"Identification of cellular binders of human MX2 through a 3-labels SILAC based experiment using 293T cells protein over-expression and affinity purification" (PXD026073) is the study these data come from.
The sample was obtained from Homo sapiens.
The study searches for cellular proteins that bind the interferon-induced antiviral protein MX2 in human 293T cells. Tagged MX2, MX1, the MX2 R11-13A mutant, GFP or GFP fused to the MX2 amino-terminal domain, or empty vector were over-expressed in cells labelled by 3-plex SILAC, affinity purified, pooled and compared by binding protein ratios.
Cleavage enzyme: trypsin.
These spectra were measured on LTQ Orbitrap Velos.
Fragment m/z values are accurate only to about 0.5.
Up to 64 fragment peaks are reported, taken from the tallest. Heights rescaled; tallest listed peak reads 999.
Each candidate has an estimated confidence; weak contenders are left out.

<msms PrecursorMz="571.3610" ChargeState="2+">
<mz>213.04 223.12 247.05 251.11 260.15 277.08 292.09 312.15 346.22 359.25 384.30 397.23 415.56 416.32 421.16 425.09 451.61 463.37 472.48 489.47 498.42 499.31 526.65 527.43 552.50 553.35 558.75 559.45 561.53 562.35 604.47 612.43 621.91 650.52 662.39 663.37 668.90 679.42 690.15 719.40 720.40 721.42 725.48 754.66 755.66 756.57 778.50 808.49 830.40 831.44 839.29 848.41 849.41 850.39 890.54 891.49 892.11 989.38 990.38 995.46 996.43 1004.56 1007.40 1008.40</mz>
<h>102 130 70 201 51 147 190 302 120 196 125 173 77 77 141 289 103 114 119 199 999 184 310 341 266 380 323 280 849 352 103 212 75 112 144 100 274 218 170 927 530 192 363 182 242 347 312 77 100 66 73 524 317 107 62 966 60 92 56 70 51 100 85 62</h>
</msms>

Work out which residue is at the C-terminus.
Arginine, R.

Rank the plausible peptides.
HILVSQGLIR[Label:13C(6)] 99%

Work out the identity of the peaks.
[(223.12, "a2"), (251.11, "b2"), (346.22, "b3-H2O"), (463.37, "b4"), (662.39, "y6-NH3"), (679.42, "y6"), (778.50, "y7"), (830.40, "b8-H2O"), (848.41, "b8"), (849.41, "b8 13C"), (891.49, "y8"), (1004.56, "y9")]

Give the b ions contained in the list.
b2, b4 and b8.

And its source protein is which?
E3 ubiquitin-protein ligase UBR4 (UBR4, Q5T4S7), residues 3898 to 3907.

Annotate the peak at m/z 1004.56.
The ion y9 accounts for m/z 1004.56: the last 9 residues (ILVSQGLIR), charge 1+.